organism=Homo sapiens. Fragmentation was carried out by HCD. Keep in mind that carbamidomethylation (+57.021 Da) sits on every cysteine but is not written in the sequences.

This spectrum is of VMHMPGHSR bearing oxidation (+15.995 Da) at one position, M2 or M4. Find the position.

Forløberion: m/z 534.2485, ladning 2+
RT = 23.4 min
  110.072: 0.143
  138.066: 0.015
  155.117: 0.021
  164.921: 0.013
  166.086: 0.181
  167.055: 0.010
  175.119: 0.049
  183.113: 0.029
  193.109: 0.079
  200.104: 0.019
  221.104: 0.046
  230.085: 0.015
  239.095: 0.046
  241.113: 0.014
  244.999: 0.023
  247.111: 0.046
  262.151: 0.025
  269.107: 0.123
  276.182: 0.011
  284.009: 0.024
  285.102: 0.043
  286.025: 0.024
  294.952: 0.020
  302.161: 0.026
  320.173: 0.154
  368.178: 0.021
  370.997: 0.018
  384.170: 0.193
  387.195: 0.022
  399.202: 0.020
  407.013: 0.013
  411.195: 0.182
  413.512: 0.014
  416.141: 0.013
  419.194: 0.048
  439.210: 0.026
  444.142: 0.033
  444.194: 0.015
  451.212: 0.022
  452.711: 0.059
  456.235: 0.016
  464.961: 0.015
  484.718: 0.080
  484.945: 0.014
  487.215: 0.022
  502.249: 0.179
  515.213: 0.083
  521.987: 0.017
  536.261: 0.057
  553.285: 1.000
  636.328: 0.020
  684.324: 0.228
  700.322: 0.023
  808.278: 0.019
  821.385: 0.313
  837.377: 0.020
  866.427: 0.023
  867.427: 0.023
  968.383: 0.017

The peptide is VM(ox)HMPGHSR; the site is M2. Ion(s) b3 at 384.170, y6 at 684.324 and y7 at 821.385: match for M2, no match for M4.

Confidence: high
Marked peaks: {"110.072": "immonium H", "175.119": "y1", "183.113": "b2-CH4SO", "241.113": "int. HM-CO", "247.111": "b2", "262.151": "y2", "269.107": "int. HM", "285.102": "int. M(ox)H", "320.173": "b3-CH4SO", "384.170": "b3", "411.195": "y7++", "416.141": "int. M(ox)HM", "439.210": "y4-NH3", "451.212": "b4-CH4SO", "452.711": "y8-CH4SO++", "456.235": "y4", "484.718": "y8++", "487.215": "a4", "502.249": "p-CH4SO++", "515.213": "b4", "536.261": "y5-NH3", "553.285": "y5", "684.324": "y6", "821.385": "y7"}